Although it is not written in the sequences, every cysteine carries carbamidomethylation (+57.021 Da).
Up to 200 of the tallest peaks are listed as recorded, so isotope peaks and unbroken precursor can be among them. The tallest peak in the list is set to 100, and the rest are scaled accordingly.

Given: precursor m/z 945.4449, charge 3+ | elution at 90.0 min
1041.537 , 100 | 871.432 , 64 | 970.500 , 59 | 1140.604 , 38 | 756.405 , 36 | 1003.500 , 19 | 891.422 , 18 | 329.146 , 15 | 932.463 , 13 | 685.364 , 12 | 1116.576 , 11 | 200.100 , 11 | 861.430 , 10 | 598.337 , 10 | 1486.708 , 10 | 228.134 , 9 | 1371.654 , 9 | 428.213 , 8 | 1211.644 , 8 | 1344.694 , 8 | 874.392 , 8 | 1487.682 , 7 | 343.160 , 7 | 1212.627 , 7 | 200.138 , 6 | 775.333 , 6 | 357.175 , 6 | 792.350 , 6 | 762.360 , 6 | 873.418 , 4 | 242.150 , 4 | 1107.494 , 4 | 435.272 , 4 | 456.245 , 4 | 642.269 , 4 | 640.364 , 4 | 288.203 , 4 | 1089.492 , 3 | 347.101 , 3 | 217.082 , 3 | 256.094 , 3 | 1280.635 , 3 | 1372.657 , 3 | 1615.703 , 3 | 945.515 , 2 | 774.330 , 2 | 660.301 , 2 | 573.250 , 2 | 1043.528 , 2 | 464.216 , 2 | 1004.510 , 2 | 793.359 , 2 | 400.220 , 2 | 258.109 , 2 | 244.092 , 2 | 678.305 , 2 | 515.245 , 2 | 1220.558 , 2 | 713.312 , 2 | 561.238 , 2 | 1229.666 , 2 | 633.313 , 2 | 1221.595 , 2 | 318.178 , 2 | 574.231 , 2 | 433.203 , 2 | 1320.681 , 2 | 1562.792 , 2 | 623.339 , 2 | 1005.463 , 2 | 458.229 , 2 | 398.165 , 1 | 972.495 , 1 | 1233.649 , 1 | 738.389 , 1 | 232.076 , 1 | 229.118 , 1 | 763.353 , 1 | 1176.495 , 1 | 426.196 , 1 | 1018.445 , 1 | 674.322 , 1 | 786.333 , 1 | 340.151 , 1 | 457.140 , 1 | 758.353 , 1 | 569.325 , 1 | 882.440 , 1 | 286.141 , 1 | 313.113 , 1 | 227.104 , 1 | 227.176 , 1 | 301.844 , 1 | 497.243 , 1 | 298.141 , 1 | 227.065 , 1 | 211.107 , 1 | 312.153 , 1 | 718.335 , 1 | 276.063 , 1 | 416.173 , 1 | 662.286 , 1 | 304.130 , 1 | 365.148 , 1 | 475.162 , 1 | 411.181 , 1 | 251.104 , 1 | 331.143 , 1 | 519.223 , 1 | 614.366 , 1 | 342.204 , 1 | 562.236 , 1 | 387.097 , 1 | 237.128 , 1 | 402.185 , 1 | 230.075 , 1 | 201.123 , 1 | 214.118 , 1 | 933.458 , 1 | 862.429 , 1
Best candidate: AQEVSYNVSELQDCAVAVDASYFLR (99%)
Mods: only the fixed ones | Elemental formula: C123H188N32O43S | Calculated mass: 2833.3229 Da | Error: -3.5 ppm | Intensity explained: 69% | Bonds covered: 19 of 24 | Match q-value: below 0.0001 | Protein match: MKT1 protein (SMACR_02537, A0A8S8ZSS4) | Neutral mass: 2833.313 Da
Peak assignments: 1041.537 -> y9, 871.432 -> y7, 970.500 -> y8, 1140.604 -> y10, 756.405 -> y6, 891.422 -> b8, 329.146 -> b3, 685.364 -> y5, 200.100 -> b2, 598.337 -> y4, 1486.708 -> y13, 428.213 -> b4, 1211.644 -> y11, 874.392 -> b8-NH3, 775.333 -> b7-NH3, 357.175 -> internal QEV, 792.350 -> b7, 873.418 -> b8-H2O, 242.150 -> internal LQ, 1107.494 -> b10, 435.272 -> y3, 288.203 -> y2, 1089.492 -> b10-H2O, 347.101 -> internal DCA, 217.082 -> internal SE, 660.301 -> b6-H2O, 464.216 -> internal VSYN, 793.359 -> b7 iso1, 400.220 -> a4, 258.109 -> internal QE, 244.092 -> internal QD, 678.305 -> b6, 515.245 -> b5, 738.389 -> y6-H2O, 232.076 -> internal CA, 229.118 -> internal EV, 286.141 -> internal AVD, 211.107 -> internal EV-H2O, 276.063 -> internal DC, 365.148 -> internal SYN, 475.162 -> internal QDCA, 251.104 -> internal SY, 331.143 -> internal CAV, 201.123 -> internal EV-CO, 214.118 -> internal NV

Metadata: Sample species: Sordaria macrospora. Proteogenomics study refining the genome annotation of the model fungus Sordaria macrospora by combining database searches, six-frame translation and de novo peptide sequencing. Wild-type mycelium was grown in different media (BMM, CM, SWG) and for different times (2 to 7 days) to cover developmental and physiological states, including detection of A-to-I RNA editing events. Sample details: strain: R19027 (wild type); genotype: wild type; genome: PRJNA391581; material: mycelium; time: 7 days; medium: BMM liquid medium; method: trypsin digestion, pH 8. Peptides were produced with trypsin as the protease.